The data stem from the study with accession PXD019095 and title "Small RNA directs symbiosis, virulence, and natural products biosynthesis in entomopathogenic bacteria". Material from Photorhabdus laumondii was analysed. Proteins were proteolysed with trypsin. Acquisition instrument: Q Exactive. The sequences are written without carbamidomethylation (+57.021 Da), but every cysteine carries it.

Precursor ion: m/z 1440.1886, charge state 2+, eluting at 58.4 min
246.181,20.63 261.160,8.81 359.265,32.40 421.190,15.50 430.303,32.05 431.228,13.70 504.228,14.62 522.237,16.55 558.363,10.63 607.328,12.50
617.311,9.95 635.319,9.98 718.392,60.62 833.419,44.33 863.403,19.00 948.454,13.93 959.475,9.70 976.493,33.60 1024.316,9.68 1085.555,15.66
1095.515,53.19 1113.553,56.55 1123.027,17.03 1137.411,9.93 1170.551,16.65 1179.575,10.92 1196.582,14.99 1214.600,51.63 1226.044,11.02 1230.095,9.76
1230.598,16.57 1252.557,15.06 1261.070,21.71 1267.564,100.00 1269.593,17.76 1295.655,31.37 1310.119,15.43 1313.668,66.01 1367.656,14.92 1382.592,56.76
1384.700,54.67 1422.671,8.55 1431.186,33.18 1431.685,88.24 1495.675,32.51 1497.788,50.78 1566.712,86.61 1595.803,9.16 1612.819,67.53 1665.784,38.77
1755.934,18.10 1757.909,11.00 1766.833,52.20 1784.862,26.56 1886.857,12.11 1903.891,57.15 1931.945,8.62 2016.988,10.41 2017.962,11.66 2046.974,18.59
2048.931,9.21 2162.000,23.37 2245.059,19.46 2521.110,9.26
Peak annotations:
  246.181 y2
  261.160 b2
  359.265 y3
  421.190 b3
  430.303 y4
  504.228 b4-H2O
  522.237 b4
  558.363 y5
  607.328 a5
  617.311 b5-H2O
  635.319 b5
  718.392 y6
  833.419 y7
  863.403 b8
  948.454 y8
  959.475 b9-NH3
  976.493 b9
  1085.555 a10
  1095.515 y9
  1113.553 b10
  1123.027 y21^2+
  1179.575 y22^2+
  1196.582 b11-H2O
  1214.600 b11
  1230.095 y23^2+
  1230.598 y23^2+ isotope
  1252.557 b23-NH3^2+
  1261.070 b23^2+
  1267.564 y11
  1295.655 b12-H2O
  1310.119 y24^2+
  1313.668 b12
  1382.592 y12
  1384.700 b13
  1431.186 parent-H2O^2+
  1431.685 parent-NH3^2+
  1495.675 y13
  1497.788 b14
  1566.712 y14
  1595.803 b15-NH3
  1612.819 b15
  1665.784 y15
  1766.833 y16
  1784.862 b17
  1886.857 y17-NH3
  1903.891 y17
  1931.945 b18
  2016.988 y18
  2017.962 y18 isotope
  2046.974 b19
  2162.000 b20
  2245.059 y21
  2521.110 b23
Suggested sequence: LFCTLGGNIHTVAIDGDFDDCQALVK
Conf.: 99%
Elemental formula: C125H195N33O41S2
Theoretical neutral mass: 2878.3630 Da
Explained intensity: 92%
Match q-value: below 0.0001
Protein: Threonine synthase (thrC, A0A6L9JS78)
Protein's organism: Photorhabdus laumondii
Observed mass: 2878.363 Da